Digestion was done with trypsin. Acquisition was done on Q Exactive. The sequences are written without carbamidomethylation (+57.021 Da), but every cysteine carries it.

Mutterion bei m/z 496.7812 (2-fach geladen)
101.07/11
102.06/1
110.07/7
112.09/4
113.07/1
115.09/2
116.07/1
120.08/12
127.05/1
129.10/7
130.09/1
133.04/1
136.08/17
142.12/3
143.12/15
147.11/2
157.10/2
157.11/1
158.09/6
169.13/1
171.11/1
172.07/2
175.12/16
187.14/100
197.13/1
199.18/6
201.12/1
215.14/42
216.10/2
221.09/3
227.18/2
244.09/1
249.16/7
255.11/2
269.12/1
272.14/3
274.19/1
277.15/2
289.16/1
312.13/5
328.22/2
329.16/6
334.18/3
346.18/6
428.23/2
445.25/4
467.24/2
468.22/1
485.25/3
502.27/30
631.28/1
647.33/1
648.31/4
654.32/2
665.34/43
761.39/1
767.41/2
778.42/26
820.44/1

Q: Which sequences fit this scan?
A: TLIYGGNVR (prob. 0.99)

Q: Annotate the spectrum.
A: 187.14 is a2, 665.34 is y6, 215.14 is b2, 502.27 is y5, 778.42 is y7, 136.08 is immonium Y, 175.12 is y1, 249.16 is internal IY-CO, 199.18 is internal LI-CO, 158.09 is y1-NH3, 445.25 is y4, 112.09 is immonium R-NH3, 648.31 is y6-NH3, 485.25 is y5-NH3, 221.09 is internal YG, 334.18 is internal IYG, 277.15 is internal IY, 328.22 is b3, 172.07 is internal GN, 227.18 is internal LI, 428.23 is y4-NH3, 761.39 is y7-NH3, 274.19 is y2, 157.11 is y1-H2O, 197.13 is b2-H2O

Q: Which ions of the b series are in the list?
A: b2 and b3.

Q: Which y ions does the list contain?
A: y1, y2, y4, y5, y6 and y7.

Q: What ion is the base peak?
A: It is a2 at m/z 187.14: the first 2 residues (TL), charge 1+, minus CO.